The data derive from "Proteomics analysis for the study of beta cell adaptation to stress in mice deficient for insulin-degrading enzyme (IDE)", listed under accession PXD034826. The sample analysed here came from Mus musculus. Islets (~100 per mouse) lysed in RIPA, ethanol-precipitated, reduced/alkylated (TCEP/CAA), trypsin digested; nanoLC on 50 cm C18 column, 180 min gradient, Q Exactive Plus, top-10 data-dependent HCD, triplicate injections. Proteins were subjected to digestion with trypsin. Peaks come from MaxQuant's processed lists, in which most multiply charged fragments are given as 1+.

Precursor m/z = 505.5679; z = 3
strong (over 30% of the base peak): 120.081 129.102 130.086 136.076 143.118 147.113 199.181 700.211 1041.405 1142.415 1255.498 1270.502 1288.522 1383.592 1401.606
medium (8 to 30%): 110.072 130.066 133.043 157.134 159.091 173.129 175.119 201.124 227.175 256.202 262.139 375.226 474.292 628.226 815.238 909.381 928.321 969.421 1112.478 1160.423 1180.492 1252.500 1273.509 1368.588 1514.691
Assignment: LIC[Carbamidomethyl]C[Carbamidomethyl]DILDVLDK with a calcium ion in place of two protons (+37.947 Da) (unlocalised)
Match confidence: 0.90
Other candidates: none
Source protein: 14-3-3 protein epsilon (Ywhae, P62259)
Position in protein: 95-106
Protein's organism: Mus musculus
Observed mass: 1513.682 Da
Interpreted peaks: 129.102 -> y1-18, 130.086 -> y1-17, 133.043 -> imm. C(cam), 147.113 -> y1, 199.181 -> a2, 227.175 -> b2, 262.139 -> y2, 375.226 -> y3, 474.292 -> y4, 700.211 -> b5, 1041.405 -> b8, 1270.502 -> y10-18, 1288.522 -> y10, 1368.588 -> b11, 1383.592 -> y11-18, 1401.606 -> y11, 1514.691 -> parent